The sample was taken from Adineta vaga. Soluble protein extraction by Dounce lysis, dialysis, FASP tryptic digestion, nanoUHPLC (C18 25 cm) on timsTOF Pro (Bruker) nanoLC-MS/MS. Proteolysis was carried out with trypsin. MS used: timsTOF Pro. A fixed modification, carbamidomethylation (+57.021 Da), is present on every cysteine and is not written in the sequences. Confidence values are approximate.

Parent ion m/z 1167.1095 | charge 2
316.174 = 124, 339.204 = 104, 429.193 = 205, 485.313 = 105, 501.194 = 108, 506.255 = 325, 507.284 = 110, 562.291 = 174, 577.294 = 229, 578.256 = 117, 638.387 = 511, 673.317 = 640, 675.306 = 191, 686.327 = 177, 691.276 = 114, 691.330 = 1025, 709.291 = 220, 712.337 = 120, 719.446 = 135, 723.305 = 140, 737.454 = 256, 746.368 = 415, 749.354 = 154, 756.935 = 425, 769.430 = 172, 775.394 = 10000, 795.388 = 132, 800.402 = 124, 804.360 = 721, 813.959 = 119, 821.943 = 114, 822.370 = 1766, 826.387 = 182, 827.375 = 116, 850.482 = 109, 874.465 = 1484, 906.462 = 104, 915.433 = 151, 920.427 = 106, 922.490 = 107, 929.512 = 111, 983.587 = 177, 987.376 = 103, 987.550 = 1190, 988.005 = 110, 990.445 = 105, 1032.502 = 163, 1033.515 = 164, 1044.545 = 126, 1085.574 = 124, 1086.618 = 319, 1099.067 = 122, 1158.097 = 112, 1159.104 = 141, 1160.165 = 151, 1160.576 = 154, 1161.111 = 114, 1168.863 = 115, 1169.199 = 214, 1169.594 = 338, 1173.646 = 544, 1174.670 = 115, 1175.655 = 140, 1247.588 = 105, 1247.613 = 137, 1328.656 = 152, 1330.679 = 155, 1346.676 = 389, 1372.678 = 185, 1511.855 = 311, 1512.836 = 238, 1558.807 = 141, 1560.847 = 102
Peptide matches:
1. FVLDSEMPLQSVLVPTAETTR | secure, 99%
Mods: none
Calculated mass: 2332.1984 Da
Error: +2.6 ppm
Share of listed intensity explained: 73%
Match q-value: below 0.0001
Stretches of unproven order: F1-S5, P8-L9, P15-T16, E18-R21
Fragment assignments: 506.26 y4 | 577.29 y5 | 775.39 y7 | 874.47 y8 | 987.55 y9 | 1086.62 y10 | 1173.65 y11 | 1511.86 y14 | 821.94 y15++ | 562.29 b5 | 691.33 b6 | 822.37 b7 | 1032.50 b9 | 1160.58 b10 | 1247.59 b11 | 1346.68 b12 | 1558.81 b14 | 673.32 b6-H2O | 804.36 b7-H2O | 1328.66 b12-H2O | 1158.10 precursor-H2O++ | 339.20 int(PLQ) | 638.39 int(PLQSVL)